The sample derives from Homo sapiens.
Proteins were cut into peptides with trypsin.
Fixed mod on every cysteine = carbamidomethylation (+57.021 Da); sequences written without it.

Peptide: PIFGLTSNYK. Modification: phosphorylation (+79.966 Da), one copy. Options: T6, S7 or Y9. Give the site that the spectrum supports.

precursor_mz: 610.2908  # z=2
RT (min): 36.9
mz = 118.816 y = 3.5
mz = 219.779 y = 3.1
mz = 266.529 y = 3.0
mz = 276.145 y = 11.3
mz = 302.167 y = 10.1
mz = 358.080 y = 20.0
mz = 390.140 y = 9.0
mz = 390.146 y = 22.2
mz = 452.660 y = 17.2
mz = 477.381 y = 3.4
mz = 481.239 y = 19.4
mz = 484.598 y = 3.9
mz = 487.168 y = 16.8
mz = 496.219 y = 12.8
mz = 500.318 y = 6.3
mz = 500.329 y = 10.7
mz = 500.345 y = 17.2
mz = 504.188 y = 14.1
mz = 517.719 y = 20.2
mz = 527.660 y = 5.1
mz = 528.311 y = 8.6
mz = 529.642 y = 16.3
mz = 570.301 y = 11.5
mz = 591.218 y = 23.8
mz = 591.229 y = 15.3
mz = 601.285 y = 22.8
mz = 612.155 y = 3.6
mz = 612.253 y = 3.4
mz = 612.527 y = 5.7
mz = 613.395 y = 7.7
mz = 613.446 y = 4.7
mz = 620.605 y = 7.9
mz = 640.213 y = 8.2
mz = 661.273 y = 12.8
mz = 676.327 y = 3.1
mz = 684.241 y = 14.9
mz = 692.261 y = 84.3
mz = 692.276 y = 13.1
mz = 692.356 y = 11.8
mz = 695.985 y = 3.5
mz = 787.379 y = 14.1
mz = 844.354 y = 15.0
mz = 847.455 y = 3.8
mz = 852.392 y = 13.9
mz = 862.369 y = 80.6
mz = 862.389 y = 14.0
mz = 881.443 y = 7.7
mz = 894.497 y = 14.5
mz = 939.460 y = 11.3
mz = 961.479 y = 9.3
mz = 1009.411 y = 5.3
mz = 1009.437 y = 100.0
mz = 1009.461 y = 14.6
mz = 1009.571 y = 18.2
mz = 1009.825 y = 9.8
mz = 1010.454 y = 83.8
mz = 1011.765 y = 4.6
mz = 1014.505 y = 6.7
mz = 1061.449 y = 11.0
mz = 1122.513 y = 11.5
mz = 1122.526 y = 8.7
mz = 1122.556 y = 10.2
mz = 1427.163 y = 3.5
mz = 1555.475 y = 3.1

Localized to Y9: PIFGLTSNY(+79.97)K. With the modification on Y9 there is a fit to y2+ at 390.140 and y3+ at 504.188; with it on S7 there is not. It is Y9, and not T6, that fits y2+ at 390.140, y3+ at 504.188 and y4+ at 591.218.

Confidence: near certain
Interpreted peaks:
internal-NY(+79.97) 358.080
y2+ 390.140
y3-NH3+ 487.168
y8-H2O++ 496.219
a5+ 500.318
y3+ 504.188
b5+ 528.311
y4+ 591.218
parent-H2O++ 601.285
y5+ 692.261
y7-H2O+ 844.354
y7+ 862.369
y8+ 1009.437
y9+ 1122.526